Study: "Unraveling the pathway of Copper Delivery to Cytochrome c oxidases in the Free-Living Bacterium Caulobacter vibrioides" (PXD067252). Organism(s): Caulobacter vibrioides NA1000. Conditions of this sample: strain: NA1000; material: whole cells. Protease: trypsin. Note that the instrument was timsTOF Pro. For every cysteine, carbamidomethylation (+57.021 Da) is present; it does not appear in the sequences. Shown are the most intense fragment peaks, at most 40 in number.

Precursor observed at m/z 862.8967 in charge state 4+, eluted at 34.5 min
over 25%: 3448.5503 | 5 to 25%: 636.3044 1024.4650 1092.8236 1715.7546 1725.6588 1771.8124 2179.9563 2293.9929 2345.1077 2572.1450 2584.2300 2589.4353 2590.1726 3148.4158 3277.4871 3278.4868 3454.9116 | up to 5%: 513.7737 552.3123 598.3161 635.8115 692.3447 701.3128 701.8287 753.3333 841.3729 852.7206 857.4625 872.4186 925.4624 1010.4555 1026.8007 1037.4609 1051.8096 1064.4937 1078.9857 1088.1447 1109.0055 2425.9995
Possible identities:
1. TAQAYRPHVMDMFEPQDHPHDTEYPGGPPK | 0.90
Mods: none
Chemical formula: C152H218N42O47S2
Precursor error: +5.1 ppm
Matched intensity: 45%
Protein's organism: Caulobacter vibrioides
Order not fixed by the main ion series: T1-A2, A4-H8, V9-M10, F13-E14, P15-Y24, P25-K30
Labelled peaks: y(6) 552.3123 | b(11)^2+ 635.8115 | b(12)^2+ 701.3128 | b(8) 925.4624 | y(18)^2+ 1024.4650 | y(28)^3+ 1092.8236 | y(16) 1771.8124 | y(20) 2293.9929 | y(27) 3148.4158 | prec 3448.5503